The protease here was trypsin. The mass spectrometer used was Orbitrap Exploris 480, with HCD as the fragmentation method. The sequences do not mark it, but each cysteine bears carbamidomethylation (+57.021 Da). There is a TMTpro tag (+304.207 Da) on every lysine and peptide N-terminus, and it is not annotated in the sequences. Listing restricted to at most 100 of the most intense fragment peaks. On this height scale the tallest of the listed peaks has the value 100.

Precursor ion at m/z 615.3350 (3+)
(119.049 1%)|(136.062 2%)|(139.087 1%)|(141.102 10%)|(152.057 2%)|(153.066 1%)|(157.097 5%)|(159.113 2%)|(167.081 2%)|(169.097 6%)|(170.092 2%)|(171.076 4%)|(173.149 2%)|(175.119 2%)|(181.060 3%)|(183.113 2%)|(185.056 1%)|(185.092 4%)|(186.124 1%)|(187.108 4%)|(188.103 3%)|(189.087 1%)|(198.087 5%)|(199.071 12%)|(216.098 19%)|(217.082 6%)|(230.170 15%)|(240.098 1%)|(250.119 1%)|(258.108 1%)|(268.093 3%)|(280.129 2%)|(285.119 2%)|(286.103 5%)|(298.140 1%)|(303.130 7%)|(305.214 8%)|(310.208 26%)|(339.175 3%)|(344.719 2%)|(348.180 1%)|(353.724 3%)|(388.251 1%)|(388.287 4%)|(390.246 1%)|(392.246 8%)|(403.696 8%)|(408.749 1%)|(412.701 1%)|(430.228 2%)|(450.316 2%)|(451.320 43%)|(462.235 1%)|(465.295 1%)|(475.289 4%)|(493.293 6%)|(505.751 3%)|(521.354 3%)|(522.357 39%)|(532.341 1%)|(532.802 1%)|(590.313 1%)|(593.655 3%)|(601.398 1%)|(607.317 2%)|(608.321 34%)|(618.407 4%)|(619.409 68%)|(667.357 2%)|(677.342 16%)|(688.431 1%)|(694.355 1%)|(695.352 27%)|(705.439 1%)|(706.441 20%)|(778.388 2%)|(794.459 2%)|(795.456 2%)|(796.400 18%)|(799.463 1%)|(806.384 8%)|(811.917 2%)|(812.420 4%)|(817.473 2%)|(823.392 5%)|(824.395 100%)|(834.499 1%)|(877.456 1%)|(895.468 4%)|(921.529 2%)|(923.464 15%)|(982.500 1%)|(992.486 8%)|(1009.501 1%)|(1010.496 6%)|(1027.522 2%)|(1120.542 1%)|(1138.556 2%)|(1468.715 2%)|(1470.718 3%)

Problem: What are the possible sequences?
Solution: STDSEVSQSPAK
Match confidence: 99%

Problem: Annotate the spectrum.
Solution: y1 (451.32); y2 (522.36); y3 (619.41); y3++ (310.21); y4 (706.44); y4++ (353.72); y5 (834.50); y6 (921.53); b1 (392.25); b2 (493.29); b3 (608.32); b4 (695.35); b5 (824.40); b6 (923.46); b7 (1010.50); b8 (1138.56); y3-H2O (601.40); y4-H2O (688.43); y4-H2O++ (344.72); y5-NH3 (817.47); y5-H2O++ (408.75); b3-H2O (590.31); b4-H2O (677.34); b5-H2O (806.38); b7-H2O (992.49); b8-H2O (1120.54); a2 (465.30); a4 (667.36); a5 (796.40); a6 (895.47); a7 (982.50); int(PA-CO) (141.10); int(SP-CO) (157.10); int(VS-CO) (159.11); int(SP-H2O) (167.08); int(PA) (169.10); int(SP) (185.09); int(VS) (187.11); int(SQ-CO) (188.10); int(TD-CO) (189.09); int(SQ-H2O) (198.09); int(TD-H2O) (199.07); int(SQ) (216.10); int(TD) (217.08); int(SQS-H2O) (285.12); int(SQS) (303.13); whole tag (305.21)

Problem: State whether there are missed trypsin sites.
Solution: No, none.

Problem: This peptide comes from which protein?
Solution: CCR4-NOT transcription complex subunit 3 (CNOT3, O75175), residues 291 to 302.

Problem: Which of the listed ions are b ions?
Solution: b1, b2, b3, b4, b5, b6, b7 and b8.